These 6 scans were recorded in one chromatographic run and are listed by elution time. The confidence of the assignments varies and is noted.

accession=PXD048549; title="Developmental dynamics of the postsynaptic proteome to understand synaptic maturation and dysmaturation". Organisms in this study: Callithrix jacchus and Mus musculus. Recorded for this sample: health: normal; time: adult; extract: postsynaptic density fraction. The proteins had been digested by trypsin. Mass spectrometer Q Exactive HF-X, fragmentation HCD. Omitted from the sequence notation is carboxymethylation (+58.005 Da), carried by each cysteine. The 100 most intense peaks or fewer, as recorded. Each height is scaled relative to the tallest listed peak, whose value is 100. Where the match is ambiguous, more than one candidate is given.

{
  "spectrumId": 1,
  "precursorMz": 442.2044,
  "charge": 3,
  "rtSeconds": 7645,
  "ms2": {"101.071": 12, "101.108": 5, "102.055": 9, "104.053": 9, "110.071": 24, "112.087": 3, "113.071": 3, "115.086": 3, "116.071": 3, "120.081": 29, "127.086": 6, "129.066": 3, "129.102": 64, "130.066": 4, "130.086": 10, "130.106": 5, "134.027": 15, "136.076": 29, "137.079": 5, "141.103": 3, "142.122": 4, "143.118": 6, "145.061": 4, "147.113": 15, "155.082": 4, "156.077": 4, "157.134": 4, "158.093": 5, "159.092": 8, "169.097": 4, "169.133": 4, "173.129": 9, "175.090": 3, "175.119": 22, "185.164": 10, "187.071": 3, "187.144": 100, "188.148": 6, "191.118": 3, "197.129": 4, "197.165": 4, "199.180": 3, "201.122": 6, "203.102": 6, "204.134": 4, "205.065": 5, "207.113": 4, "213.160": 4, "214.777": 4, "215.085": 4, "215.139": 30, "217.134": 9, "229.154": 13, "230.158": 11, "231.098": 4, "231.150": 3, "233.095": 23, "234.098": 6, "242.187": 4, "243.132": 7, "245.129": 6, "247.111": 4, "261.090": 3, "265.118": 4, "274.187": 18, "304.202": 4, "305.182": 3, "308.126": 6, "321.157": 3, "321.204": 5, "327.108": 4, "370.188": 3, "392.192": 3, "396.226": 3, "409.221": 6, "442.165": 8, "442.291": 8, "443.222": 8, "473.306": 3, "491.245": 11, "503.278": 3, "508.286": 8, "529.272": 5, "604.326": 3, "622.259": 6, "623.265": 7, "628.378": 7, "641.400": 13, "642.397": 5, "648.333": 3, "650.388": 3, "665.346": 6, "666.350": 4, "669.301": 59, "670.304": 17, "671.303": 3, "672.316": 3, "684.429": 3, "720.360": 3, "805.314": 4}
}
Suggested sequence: KFPFCDGSHTK
Certainty: 0.90
Mods: only the fixed ones
Residues the ladder does not order: K1-F4, C5-D6, G7-T10
Ions assigned:
- 129.102: y1-18
- 120.081: immonium F
- 110.071: immonium H
- 147.113: y1
- 130.086: y1-17
- 130.106: y1-18 M+1
- 529.272: y5
- 101.108: a1
- 805.314: y7
- 116.071: y2-17^2+

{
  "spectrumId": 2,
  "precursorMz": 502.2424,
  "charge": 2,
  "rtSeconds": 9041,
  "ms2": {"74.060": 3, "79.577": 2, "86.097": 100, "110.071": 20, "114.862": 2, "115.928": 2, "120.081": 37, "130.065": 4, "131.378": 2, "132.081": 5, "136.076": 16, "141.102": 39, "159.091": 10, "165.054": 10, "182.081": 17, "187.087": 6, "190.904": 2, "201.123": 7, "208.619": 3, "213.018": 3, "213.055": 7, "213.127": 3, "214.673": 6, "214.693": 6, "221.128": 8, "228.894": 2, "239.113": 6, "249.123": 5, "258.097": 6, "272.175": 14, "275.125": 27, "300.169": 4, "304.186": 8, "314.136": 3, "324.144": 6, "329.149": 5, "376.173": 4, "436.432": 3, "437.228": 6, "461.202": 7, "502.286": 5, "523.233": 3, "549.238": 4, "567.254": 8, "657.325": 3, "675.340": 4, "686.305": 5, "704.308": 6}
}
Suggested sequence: WLHSWM[Oxidation]K
Certainty: 0.65
Ions assigned:
- 86.097: immonium L/I
- 275.125: y4-18^2+
- 110.071: immonium H
- 272.175: a2
- 159.091: immonium W
- 567.254: y4
- 437.228: b3
- 704.308: y5
- 686.305: y5-18
- 300.169: b2
- 549.238: y4-18

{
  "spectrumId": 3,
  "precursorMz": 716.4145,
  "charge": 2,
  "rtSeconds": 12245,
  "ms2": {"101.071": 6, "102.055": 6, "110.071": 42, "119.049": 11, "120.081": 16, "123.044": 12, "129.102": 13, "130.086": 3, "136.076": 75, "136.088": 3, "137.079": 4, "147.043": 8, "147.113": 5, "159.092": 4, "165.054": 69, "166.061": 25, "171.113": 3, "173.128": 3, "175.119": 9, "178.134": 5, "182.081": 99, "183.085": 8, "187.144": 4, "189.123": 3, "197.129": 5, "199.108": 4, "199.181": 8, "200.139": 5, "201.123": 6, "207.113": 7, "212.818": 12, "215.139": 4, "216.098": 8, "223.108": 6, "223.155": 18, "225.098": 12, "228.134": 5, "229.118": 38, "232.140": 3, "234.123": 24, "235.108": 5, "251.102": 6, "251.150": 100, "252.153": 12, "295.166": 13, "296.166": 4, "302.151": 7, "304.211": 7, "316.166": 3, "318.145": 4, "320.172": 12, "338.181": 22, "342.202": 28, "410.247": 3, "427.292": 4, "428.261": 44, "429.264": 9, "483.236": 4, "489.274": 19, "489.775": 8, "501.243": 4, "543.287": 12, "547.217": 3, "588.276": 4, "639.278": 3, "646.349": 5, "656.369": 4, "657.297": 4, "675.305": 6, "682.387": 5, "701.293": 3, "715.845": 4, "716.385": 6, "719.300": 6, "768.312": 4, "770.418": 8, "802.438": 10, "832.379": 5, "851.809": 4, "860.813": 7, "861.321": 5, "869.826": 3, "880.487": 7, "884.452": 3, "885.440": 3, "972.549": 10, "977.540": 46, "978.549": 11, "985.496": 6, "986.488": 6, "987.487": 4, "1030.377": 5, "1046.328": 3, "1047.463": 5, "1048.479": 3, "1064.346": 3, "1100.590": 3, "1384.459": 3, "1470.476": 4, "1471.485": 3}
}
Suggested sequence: VELIPPTPAEIPR
Certainty: 0.90
Mods: none
Residues the ladder does not order: V1-E2, P6-T7, P8-P12
Ions assigned:
- 977.540: y9
- 229.118: b2
- 342.202: b3
- 489.274: y9^2+
- 978.549: y9 M+1
- 175.119: y1
- 489.775: y9^2+ M+1
- 880.487: y8
- 201.123: a2
- 102.055: immonium E
- 682.387: y6

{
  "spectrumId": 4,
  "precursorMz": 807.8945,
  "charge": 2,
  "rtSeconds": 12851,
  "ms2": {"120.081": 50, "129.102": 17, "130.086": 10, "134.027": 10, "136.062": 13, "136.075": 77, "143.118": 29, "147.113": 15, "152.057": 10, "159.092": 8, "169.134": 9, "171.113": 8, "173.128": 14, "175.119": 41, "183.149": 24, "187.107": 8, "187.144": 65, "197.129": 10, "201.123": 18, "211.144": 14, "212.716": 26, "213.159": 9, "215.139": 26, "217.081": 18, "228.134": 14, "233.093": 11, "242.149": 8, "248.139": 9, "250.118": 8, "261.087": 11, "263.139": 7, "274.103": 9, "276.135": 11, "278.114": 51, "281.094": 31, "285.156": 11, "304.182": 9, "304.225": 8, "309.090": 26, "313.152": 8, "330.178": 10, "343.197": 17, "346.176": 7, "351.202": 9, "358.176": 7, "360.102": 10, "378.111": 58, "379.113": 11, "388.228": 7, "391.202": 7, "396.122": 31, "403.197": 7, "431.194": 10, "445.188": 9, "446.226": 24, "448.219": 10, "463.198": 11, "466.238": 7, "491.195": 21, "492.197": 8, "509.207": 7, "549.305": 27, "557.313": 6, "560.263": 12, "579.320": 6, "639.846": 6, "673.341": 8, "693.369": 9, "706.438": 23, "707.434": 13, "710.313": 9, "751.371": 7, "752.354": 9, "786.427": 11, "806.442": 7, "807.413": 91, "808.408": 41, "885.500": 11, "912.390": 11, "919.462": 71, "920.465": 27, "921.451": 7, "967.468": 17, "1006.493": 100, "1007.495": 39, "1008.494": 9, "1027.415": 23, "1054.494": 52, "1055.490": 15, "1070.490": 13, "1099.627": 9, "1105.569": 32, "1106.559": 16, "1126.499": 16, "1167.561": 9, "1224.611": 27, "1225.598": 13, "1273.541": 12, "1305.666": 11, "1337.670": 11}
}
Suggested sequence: YNLGISCINLGAYR
Certainty: 0.90
Mods: only the fixed ones
Residues the ladder does not order: Y1-N2, C7-I8, G11-Y13
Ions assigned:
- 136.075: immonium Y
- 1054.494: y9
- 278.114: b2
- 175.119: y1
- 1224.611: y11
- 967.468: y8
- 1055.490: y9 M+1
- 285.156: int(NLG)
- 1337.670: y12
- 261.087: b2-17
- 431.194: b4-17
- 448.219: b4
- 693.369: y6
- 1167.561: y10
- 242.149: int(LGA)
- 250.118: a2
- 466.238: y4
- 391.202: b3
- 579.320: y5

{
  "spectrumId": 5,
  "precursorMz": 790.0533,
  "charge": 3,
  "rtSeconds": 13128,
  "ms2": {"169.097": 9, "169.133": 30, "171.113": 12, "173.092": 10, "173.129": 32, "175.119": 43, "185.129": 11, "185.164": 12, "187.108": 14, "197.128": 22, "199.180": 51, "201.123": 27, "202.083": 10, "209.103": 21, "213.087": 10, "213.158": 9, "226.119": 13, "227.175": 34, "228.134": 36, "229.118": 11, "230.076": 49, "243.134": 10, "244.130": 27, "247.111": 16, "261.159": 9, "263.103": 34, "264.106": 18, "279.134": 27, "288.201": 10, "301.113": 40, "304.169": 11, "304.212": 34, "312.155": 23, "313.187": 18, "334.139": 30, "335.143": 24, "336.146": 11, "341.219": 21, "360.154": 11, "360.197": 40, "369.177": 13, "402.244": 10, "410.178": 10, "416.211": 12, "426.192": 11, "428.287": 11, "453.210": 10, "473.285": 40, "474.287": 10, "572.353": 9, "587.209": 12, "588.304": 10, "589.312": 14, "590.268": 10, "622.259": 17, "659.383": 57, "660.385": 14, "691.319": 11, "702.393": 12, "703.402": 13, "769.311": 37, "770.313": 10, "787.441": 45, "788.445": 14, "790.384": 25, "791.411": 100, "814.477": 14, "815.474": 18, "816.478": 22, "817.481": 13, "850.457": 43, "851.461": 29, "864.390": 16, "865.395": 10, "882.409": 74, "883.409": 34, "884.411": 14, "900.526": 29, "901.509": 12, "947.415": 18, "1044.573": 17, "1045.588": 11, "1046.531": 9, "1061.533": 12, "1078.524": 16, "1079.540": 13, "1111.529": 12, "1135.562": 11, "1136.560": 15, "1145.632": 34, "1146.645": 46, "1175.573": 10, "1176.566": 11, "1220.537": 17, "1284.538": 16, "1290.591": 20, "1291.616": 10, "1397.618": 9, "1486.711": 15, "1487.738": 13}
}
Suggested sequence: AHSNPDFLPVDNCLQSVLGQR
Certainty: 0.99
Mods: only the fixed ones
Residues the ladder does not order: A1-H2, S3-N4, P5-D6, P9-V10, G19-Q20
Ions assigned:
- 882.409: b8
- 659.383: y6
- 787.441: y7
- 175.119: y1
- 473.285: y4
- 360.197: y3
- 769.311: b7
- 883.409: b8 M+1
- 900.526: y8
- 312.155: int(PVD)
- 209.103: b2
- 1290.591: y11
- 622.259: b6
- 1078.524: b10
- 864.390: b8-18
- 1486.711: y13
- 660.385: y6 M+1
- 884.411: b8 M+2
- 788.445: y7 M+1
- 1061.533: y9
- 587.209: int(PVDNC)
- 360.154: int(PDF)
- 410.178: b4
- 588.304: y10^2+
- 1175.573: y10
- 770.313: b7 M+1
- 865.395: b8-18 M+1
- 474.287: y4 M+1
- 572.353: y5

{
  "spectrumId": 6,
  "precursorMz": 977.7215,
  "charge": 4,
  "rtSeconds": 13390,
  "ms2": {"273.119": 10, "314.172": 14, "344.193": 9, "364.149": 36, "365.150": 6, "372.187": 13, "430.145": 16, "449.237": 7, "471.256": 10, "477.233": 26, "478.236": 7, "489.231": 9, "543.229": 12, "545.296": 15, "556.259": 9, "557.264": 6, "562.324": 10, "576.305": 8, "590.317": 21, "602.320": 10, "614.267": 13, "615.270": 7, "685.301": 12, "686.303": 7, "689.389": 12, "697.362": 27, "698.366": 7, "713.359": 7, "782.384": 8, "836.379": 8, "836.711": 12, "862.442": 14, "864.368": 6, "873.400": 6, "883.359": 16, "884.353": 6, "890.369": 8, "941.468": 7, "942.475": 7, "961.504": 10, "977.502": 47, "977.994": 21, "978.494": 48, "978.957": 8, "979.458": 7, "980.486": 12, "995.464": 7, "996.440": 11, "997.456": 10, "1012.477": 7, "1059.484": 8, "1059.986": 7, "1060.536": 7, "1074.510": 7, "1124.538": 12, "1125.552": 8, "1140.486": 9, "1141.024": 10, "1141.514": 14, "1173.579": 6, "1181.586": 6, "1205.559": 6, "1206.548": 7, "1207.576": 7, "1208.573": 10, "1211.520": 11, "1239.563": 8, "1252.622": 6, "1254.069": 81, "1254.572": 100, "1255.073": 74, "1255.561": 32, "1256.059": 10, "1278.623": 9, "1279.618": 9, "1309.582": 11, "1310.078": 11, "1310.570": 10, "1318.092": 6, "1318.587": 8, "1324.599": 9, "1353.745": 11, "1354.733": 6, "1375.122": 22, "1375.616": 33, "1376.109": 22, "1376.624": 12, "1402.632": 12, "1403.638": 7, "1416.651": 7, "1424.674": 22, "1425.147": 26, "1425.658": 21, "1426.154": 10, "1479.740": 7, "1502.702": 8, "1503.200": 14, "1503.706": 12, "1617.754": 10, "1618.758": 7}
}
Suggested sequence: YAELLVSQGVVNQPEYEEEISKYDKICEEAFAR
Certainty: 0.99
Mods: only the fixed ones
Residues the ladder does not order: Y1-E3, S7-Q8, E17-I20, S21-K22, C27-R33
Ions assigned:
- 1254.572: y20^2+ M+1
- 1254.069: y20^2+
- 1255.073: y20^2+ M+2
- 364.149: b3
- 1375.616: y22^2+ M+1
- 477.233: b4
- 1424.674: y23^2+
- 1376.109: y22^2+ M+2
- 1375.122: y22^2+
- 590.317: b5
- 883.359: y7
- 1503.200: y25^2+ M+1
- 314.172: int(AEL)
- 372.187: int(VSQG)
- 689.389: b6
- 1503.706: y25^2+ M+2
- 1402.632: y11
- 1124.538: y9
- 836.711: y20^3+ M+1
- 1310.078: y21-17^2+ M+1
- 1309.582: y21-17^2+
- 996.440: y8
- 273.119: int(SQG)
- 961.504: b9
- 562.324: a5
- 1310.570: y21-17^2+ M+2
- 1141.024: y18^2+
- 1617.754: y13
- 1059.484: y17^2+
- 1318.587: y21^2+ M+1
- 1502.702: y25^2+
- 1239.563: y10
- 836.379: y20^3+
- 449.237: a4
- 1618.758: y13 M+1
- 1403.638: y11 M+1
- 478.236: b4 M+1
- 1059.986: y17^2+ M+1
- 1205.559: y19^2+
- 1318.092: y21^2+
- 365.150: b3 M+1